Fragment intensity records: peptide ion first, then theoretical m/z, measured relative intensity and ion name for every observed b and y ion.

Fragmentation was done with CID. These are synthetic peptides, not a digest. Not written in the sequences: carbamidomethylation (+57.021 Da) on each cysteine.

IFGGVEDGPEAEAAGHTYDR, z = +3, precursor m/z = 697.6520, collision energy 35
261.160  50 "b2+"; 318.181  20 "b3+"; 375.203  10 "b4+"; 474.271  50 "b5+"; 603.314  20 "b6+"
658.797  30 "y12++"; 687.308  130 "y13++"; 718.341  20 "b7+"; 744.821  120 "y14++"; 748.337  10 "y6+"
809.342  390 "y15++"; 858.877  60 "y16++"; 887.387  70 "y17++"; 890.411  10 "y8+"; 915.898  999 "y18++"
958.919  10 "b19++"; 989.432  80 "y19++"

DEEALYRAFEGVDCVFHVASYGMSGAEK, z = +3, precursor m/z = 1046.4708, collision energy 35
347.193  10 "y3+"; 374.119  20 "b3+"; 404.214  20 "y4+"; 445.157  50 "b4+"; 491.246  90 "y5+"
500.724  10 "y10++"; 548.259  20 "b9++"; 558.241  20 "b5+"; 612.780  20 "b10++"; 618.788  130 "y12++"
622.286  40 "y6+"; 641.291  30 "b11++"; 679.308  180 "y7+"; 690.825  30 "b12++"; 692.322  80 "y13++"
721.304  30 "b6+"; 741.856  40 "y14++"; 748.339  50 "b13++"; 821.871  340 "y15++"; 828.354  50 "b14++"
842.371  160 "y8+"; 877.405  120 "b7+"; 879.385  120 "y16++"; 928.919  50 "y17++"; 929.403  320 "y9+"
948.442  110 "b8+"; 951.422  50 "b16++"; 957.430  180 "y18++"; 1000.440  999 "y10+"; 1019.952  859 "b17++"
1021.951  80 "y19++"; 1069.486  450 "b18++"; 1095.510  200 "b9+"; 1099.509  539 "y11+"; 1105.005  210 "b19++"
1131.004  70 "y21++"; 1148.521  110 "b20++"; 1209.054  50 "y22++"; 1224.553  270 "b10+"; 1230.052  100 "b21++"
1236.568  260 "y12+"; 1258.563  290 "b22++"; 1281.575  120 "b11+"; 1290.586  60 "y23++"; 1324.083  50 "b23++"
1347.128  20 "y24++"; 1367.599  90 "b24++"; 1380.643  180 "b12+"; 1382.646  110 "y25++"; 1383.636  210 "y13+"
1396.110  30 "b25++"; 1431.629  170 "b26++"; 1447.168  40 "y26++"; 1482.705  60 "y14+"; 1495.670  370 "b13+"
1496.150  440 "b27++"; 1511.689  30 "y27++"; 1655.701  30 "b14+"; 1754.769  110 "b15+"; 1757.762  20 "y16+"
1901.837  160 "b16+"

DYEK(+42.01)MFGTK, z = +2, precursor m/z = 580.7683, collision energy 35
248.160  190 "y2+"; 279.098  390 "b2+"; 305.182  689 "y3+"; 355.147  30 "b5++"; 377.202  40 "y6++"
408.140  290 "b3+"; 428.681  20 "b6++"; 441.723  370 "y7++"; 452.250  649 "y4+"; 457.192  70 "b7++"
507.715  50 "b8++"; 523.255  210 "y8++"; 709.286  320 "b5+"; 753.396  839 "y6+"; 856.355  569 "b6+"
882.439  999 "y7+"; 913.376  280 "b7+"; 1014.424  310 "b8+"

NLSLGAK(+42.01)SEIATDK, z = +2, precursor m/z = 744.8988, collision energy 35
228.134  100 "b2+"; 262.140  60 "y2+"; 315.166  60 "b3+"; 363.187  160 "y3+"; 428.250  30 "b4+"
434.225  260 "y4+"; 467.248  20 "y8++"; 485.272  40 "b5+"; 531.277  30 "y10++"; 547.309  150 "y5+"
556.309  90 "b6+"; 587.819  90 "y11++"; 614.333  10 "b12++"; 631.335  519 "y12++"; 671.846  70 "b13++"
676.351  160 "y6+"; 687.877  60 "y13++"; 726.414  310 "b7+"; 763.383  490 "y7+"; 813.446  50 "b8+"
933.489  360 "y8+"; 942.489  70 "b9+"; 1004.526  200 "y9+"; 1055.573  230 "b10+"; 1061.547  999 "y10+"
1126.610  150 "b11+"; 1174.631  340 "y11+"; 1227.658  70 "b12+"; 1261.663  460 "y12+"; 1342.685  70 "b13+"

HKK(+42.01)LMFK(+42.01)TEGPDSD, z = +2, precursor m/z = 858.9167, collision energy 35
266.161  10 "b2+"; 336.104  30 "y3+"; 433.157  160 "y4+"; 436.267  30 "b3+"; 445.691  10 "y8++"
490.178  350 "y5+"; 519.225  20 "y9++"; 549.351  180 "b4+"; 614.331  50 "b9++"; 619.221  140 "y6+"
641.287  70 "y11++"; 642.842  30 "b10++"; 680.391  220 "b5+"; 691.368  60 "b11++"; 720.268  390 "y7+"
726.340  70 "y12++"; 748.882  999 "b12++"; 790.387  40 "y13++"; 792.398  400 "b13++"; 827.460  430 "b6+"
890.374  160 "y8+"; 997.565  480 "b7+"; 1037.442  140 "y9+"; 1098.613  290 "b8+"; 1168.483  90 "y10+"
1227.655  500 "b9+"; 1281.567  30 "y11+"; 1284.677  170 "b10+"; 1451.672  50 "y12+"; 1579.767  30 "y13+"

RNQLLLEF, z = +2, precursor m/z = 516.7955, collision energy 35
166.086  323 "y1+"; 295.129  191 "y2+"; 313.193  59 "b5++"; 369.735  191 "b6++"; 399.210  29 "b3+"
408.213  294 "y3+"; 434.256  999 "b7++"; 625.378  367 "b5+"; 634.381  44 "y5+"; 738.462  705 "b6+"
867.505  764 "b7+"

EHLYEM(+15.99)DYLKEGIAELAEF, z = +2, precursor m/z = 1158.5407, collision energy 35
380.193  40 "b3+"; 479.250  30 "y4+"; 543.256  30 "b4+"; 608.293  50 "y5+"; 672.299  30 "b5+"
679.330  50 "y6+"; 762.837  10 "b12++"; 819.334  70 "b6+"; 849.435  40 "y8+"; 854.898  60 "b14++"
887.416  20 "y15++"; 919.419  200 "b15++"; 934.361  80 "b7+"; 968.948  20 "y16++"; 975.961  390 "b16++"
978.478  60 "y9+"; 1011.480  569 "b17++"; 1025.490  20 "y17++"; 1076.001  999 "b18++"; 1094.019  60 "y18++"
1097.424  160 "b8+"; 1106.573  260 "y10+"; 1210.509  370 "b9+"; 1219.657  100 "y11+"; 1338.604  80 "b10+"
1382.720  130 "y12+"; 1467.646  50 "b11+"; 1497.747  60 "y13+"; 1524.667  30 "b12+"; 1637.752  150 "b13+"
1644.783  60 "y14+"; 1708.789  80 "b14+"; 1773.825  80 "y15+"; 1837.831  50 "b15+"; 1936.888  70 "y16+"

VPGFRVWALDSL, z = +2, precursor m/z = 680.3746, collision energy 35
219.134  60 "y2+"; 334.161  60 "y3+"; 401.218  10 "b4+"; 447.245  40 "y4+"; 457.256  40 "b8++"
513.798  110 "b9++"; 518.282  90 "y5+"; 557.319  120 "b5+"; 571.311  999 "b10++"; 582.314  10 "y10++"
614.827  280 "b11++"; 630.840  869 "y11++"; 656.388  110 "b6+"; 704.361  60 "y6+"; 803.430  20 "y7+"
842.467  340 "b7+"; 913.504  330 "b8+"; 959.531  40 "y8+"; 1026.588  519 "b9+"; 1106.599  10 "y9+"
1141.615  230 "b10+"; 1163.621  140 "y10+"; 1228.647  20 "b11+"; 1260.674  30 "y11+"

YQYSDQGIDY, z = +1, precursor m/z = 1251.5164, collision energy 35
410.192  20 "y3+"; 455.193  40 "b3+"; 467.214  10 "y4+"; 542.225  20 "b4+"; 595.272  170 "y5+"
657.251  90 "b5+"; 710.299  70 "y6+"; 785.310  270 "b6+"; 797.331  110 "y7+"; 842.332  150 "b7+"
955.416  999 "b8+"; 960.395  490 "y8+"; 1070.443  769 "b9+"; 1088.453  40 "y9+"

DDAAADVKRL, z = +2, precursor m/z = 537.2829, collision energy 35
231.061  120 "b2+"; 288.203  90 "y2+"; 302.098  310 "b3+"; 315.700  30 "y5++"; 351.219  90 "y6++"
373.135  130 "b4+"; 386.737  250 "y7++"; 416.298  160 "y3+"; 422.256  999 "y8++"; 444.173  100 "b5+"
471.736  210 "b9++"; 479.769  440 "y9++"; 515.366  320 "y4+"; 559.199  60 "b6+"; 630.393  460 "y5+"
658.268  40 "b7+"; 701.430  599 "y6+"; 772.468  230 "y7+"; 843.505  60 "y8+"

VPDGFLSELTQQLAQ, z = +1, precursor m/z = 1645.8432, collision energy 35
587.315  10 "y5+"; 629.329  20 "b6+"; 688.362  10 "y6+"; 716.361  20 "b7+"; 801.446  40 "y7+"
845.404  90 "b8+"; 930.489  50 "y8+"; 958.488  170 "b9+"; 1017.521  40 "y9+"; 1059.536  60 "b10+"
1130.605  30 "y10+"; 1187.594  330 "b11+"; 1315.653  500 "b12+"; 1334.695  70 "y12+"; 1428.737  729 "b13+"
1499.774  999 "b14+"; 1546.775  60 "y14+"

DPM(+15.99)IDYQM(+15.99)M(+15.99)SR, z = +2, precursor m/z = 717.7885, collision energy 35
262.151  28 "y2+"; 342.644  14 "y5++"; 360.122  225 "b3+"; 409.186  84 "y3+"; 473.206  295 "b4+"
481.689  14 "y7++"; 538.231  14 "y8++"; 556.222  169 "y4+"; 588.233  211 "b5+"; 611.749  324 "y9++"
660.275  577 "y10++"; 684.280  267 "y5+"; 751.297  127 "b6+"; 847.344  295 "y6+"; 879.355  84 "b7+"
962.371  999 "y7+"; 1026.391  56 "b8+"; 1075.455  267 "y8+"; 1173.426  28 "b9+"; 1222.490  42 "y9+"
1260.458  28 "b10+"

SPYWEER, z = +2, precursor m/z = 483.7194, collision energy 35
175.119  50 "y1+"; 185.092  160 "b2+"; 304.162  290 "y2+"; 310.145  50 "y4++"; 348.155  230 "b3+"
391.677  999 "y5++"; 433.204  669 "y3+"; 440.203  929 "y6++"; 534.235  100 "b4+"; 619.283  839 "y4+"
663.277  130 "b5+"; 782.347  649 "y5+"; 792.320  40 "b6+"; 879.400  20 "y6+"